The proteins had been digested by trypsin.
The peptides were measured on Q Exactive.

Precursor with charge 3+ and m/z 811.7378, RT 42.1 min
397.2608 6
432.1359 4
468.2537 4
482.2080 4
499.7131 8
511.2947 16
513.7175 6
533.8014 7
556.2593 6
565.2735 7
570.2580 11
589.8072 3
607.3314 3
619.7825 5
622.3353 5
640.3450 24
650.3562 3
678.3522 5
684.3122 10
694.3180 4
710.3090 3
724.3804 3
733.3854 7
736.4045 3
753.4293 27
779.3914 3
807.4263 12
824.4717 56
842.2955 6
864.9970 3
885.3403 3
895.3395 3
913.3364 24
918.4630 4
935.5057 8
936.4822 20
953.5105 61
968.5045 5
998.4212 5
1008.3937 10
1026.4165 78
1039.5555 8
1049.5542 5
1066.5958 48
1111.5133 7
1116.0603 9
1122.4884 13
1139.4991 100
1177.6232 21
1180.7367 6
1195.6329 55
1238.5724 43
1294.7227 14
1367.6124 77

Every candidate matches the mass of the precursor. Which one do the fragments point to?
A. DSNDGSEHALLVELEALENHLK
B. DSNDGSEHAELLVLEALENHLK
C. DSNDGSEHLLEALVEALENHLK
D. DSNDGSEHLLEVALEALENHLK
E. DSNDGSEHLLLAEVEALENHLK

DSNDGSEHALLVELEALENHLK, candidate A.

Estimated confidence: 99%
Assigned peaks: 397.2608 (y3), 432.1359 (b4), 468.2537 (y8-H2O 2+), 511.2947 (y4), 513.7175 (b10 2+), 533.8014 (y9 2+), 570.2580 (b11 2+), 589.8072 (y10-NH3 2+), 619.7825 (b12 2+), 622.3353 (y5-H2O), 640.3450 (y5), 684.3122 (b13 2+), 736.4045 (y6-NH3), 753.4293 (y6), 807.4263 (y7-NH3), 824.4717 (y7), 842.2955 (b8), 864.9970 (y15 2+), 885.3403 (a9), 895.3395 (b9-H2O), 913.3364 (b9), 935.5057 (y8-H2O), 936.4822 (y8-NH3), 953.5105 (y8), 998.4212 (a10), 1008.3937 (b10-H2O), 1026.4165 (b10), 1049.5542 (y9-NH3), 1066.5958 (y9), 1111.5133 (a11), 1116.0603 (y20 2+), 1122.4884 (b11-NH3), 1139.4991 (b11), 1177.6232 (y10-H2O), 1195.6329 (y10), 1238.5724 (b12), 1294.7227 (y11), 1367.6124 (b13)